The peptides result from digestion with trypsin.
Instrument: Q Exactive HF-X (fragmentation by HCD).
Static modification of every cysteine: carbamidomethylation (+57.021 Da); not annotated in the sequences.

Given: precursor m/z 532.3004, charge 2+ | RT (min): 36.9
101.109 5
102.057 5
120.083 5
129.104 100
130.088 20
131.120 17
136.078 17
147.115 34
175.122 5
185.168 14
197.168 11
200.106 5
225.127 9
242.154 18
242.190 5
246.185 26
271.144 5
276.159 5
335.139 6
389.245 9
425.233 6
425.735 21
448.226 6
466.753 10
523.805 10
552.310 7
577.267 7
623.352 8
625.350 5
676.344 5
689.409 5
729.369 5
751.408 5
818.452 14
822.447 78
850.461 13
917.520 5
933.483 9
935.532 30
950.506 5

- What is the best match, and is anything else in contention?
  IQAQAYLEK
Confidence in the match: 0.99

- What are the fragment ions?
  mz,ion
147.115,y1 +K
276.159,y2 +E
389.245,y3 +L
552.310,y4 +Y
623.352,y5 +A
751.408,y6 +Q
822.447,y7 +A
950.506,y8 +Q
242.154,b2 +IQ
129.104,y1-H2O
130.088,y1-NH3
933.483,y8-NH3
466.753,y8-H2O(2+)
225.127,b2-NH3
200.106,internal QA
271.144,internal AQA
101.109,Imm-K
102.057,Imm-E
136.078,Imm-Y

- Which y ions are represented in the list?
  y1, y2, y3, y4, y5, y6, y7 and y8.

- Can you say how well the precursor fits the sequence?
  The error is +14.4 ppm relative to the theoretical m/z of 532.2928.

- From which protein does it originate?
  GNAT family N-acetyltransferase (RAK27_05800, A0AAW9JS96, Carnobacterium maltaromaticum), residues 109 to 117 (other genes whose proteins hold it: 2).